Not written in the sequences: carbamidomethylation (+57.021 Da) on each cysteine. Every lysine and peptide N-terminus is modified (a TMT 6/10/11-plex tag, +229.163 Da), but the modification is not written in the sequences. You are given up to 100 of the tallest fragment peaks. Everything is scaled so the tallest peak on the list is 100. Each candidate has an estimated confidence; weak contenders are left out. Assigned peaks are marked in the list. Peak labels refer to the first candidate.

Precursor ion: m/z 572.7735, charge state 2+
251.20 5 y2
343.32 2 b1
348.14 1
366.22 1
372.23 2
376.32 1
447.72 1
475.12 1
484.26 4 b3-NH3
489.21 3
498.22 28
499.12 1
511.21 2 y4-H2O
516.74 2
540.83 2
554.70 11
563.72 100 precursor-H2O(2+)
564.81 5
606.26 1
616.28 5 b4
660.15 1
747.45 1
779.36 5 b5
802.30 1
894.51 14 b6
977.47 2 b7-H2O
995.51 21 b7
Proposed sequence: LTGDYDTM
Conf.: 0.99
Runners-up: none close
PTMs: only the fixed ones | Molecular formula: C46[13C]4H78N9[15N]O18S | Theoretical neutral mass: 1143.5321 Da | Explained intensity: 71% | Bond coverage: 5 of 7 | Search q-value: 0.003 | Taxon: Paratrimastix pyriformis | Residues whose order the peaks leave open: T2-D4

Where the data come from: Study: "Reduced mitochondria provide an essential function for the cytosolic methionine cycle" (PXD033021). The sample was prepared from Paratrimastix pyriformis. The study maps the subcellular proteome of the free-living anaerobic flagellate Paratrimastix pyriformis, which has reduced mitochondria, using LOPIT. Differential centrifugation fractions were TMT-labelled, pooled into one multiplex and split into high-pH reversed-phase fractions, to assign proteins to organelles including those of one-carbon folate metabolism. The sample: material: cells; tmt channels: differential centrifugation subcellular fractions (LOPIT). For digestion, trypsin was used. Spectra were recorded on Orbitrap Fusion using CID fragmentation. Fragment masses are of low resolution, good to about 0.5 m/z.